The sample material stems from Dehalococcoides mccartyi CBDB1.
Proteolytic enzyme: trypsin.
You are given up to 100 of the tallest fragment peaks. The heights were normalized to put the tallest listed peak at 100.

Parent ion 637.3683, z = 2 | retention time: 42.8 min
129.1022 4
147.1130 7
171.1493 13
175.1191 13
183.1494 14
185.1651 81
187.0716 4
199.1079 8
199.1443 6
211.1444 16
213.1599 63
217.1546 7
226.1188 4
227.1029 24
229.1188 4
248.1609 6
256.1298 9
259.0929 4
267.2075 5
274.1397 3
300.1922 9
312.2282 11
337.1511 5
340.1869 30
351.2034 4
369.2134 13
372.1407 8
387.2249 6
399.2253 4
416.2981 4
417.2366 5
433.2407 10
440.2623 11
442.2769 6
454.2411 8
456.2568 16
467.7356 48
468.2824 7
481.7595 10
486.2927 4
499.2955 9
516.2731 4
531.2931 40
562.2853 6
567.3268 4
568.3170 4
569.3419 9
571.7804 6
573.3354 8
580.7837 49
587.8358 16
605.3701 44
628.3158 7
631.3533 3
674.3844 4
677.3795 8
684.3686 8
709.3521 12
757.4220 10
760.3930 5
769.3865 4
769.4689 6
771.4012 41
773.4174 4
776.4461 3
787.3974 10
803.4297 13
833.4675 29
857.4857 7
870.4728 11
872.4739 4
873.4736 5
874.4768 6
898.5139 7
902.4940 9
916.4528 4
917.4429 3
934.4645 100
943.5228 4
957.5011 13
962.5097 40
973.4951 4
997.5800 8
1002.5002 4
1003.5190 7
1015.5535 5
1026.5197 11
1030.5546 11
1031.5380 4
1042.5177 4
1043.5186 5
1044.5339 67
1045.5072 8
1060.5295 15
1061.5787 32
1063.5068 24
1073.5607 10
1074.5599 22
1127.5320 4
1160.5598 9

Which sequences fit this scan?
VLVEGVNM(+15.99)IKR
Reliability: confident, 99%
Runners-up: none

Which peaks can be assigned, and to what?
| m/z | ion |
|---|---|
| 175.1191 | y1 |
| 185.1651 | a2 |
| 213.1599 | b2 |
| 312.2282 | b3 |
| 399.2253 | internal LVEG |
| 416.2981 | y3 |
| 417.2366 | y7++ |
| 481.7595 | y8++ |
| 499.2955 | y9-CH4SO++ |
| 531.2931 | y9++ |
| 587.8358 | y10++ |
| 605.3701 | precursor-CH4SO++ |
| 677.3795 | y5 |
| 769.4689 | y7-CH4SO |
| 776.4461 | y6 |
| 833.4675 | y7 |
| 898.5139 | y8-CH4SO |
| 962.5097 | y8 |
| 997.5800 | y9-CH4SO |
| 1061.5787 | y9 |

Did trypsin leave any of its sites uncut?
Yes, 1; the enzyme did not cut after K10.